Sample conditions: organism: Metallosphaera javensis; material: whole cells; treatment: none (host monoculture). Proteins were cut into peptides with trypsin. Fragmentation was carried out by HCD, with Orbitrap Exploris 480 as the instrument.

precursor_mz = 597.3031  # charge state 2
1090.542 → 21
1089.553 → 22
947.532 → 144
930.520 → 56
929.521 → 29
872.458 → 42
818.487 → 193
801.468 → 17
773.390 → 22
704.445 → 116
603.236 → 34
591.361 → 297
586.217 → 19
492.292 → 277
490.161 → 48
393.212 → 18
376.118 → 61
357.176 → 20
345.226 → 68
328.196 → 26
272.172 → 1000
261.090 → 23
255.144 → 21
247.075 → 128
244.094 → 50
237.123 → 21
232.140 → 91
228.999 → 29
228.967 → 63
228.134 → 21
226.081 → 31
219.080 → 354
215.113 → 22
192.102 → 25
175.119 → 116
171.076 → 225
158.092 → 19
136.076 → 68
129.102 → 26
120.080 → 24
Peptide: DMENLVFLGR [0.99]
PTMs: none
Chemical formula: C52H84N14O16S
Precursor error: +0.5 ppm
Matched intensity: 56%
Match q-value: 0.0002
Residues whose order the peaks leave open: D1-M2
Peak identities: Imm-F 120.080 | y1-NH3 158.092 | y1 175.119 | y2-NH3 215.113 | a2 219.080 | EN-H2O internal 226.081 | NL internal 228.134 | y2 232.140 | EN internal 244.094 | b2 247.075 | ME internal 261.090 | y3-NH3 328.196 | y3 345.226 | ENL internal 357.176 | b3 376.118 | b4 490.161 | y4 492.292 | b5-NH3 586.217 | y5 591.361 | y6 704.445 | y7-NH3 801.468 | y7 818.487 | y8-H2O 929.521 | y8 947.532